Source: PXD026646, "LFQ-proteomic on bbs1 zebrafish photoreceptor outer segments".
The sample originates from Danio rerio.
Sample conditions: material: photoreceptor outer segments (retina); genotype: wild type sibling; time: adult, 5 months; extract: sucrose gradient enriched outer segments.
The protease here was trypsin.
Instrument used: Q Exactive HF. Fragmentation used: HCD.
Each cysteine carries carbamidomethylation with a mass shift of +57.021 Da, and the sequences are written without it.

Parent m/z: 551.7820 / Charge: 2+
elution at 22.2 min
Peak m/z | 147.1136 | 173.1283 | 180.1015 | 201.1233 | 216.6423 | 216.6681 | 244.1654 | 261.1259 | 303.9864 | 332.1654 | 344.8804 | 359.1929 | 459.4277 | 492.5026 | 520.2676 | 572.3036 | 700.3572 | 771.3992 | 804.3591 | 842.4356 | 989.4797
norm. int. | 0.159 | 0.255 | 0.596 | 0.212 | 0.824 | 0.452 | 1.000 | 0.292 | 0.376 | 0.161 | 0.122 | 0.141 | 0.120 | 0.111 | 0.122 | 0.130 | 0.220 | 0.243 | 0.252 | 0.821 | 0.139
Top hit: IM(ox)AAQVNDPK (prob. 99%)
Modifications: oxidation on M2
Elemental formula: C46H79N13O16S
Calculated mass: 1101.5488 Da
Precursor mass error: +0.5 ppm
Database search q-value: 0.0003
From protein: Cadherin-related family member 5 isoform X1 (cdhr5-rs, A0A8M9Q131)
Neutral mass: 1101.549 Da
Residues the ladder does not order: V6-N7
Fragment ions: 147.1136: y1, 244.1654: y2, 261.1259: b2, 332.1654: b3, 359.1929: y3, 572.3036: y5, 700.3572: y6, 771.3992: y7, 842.4356: y8, 989.4797: y9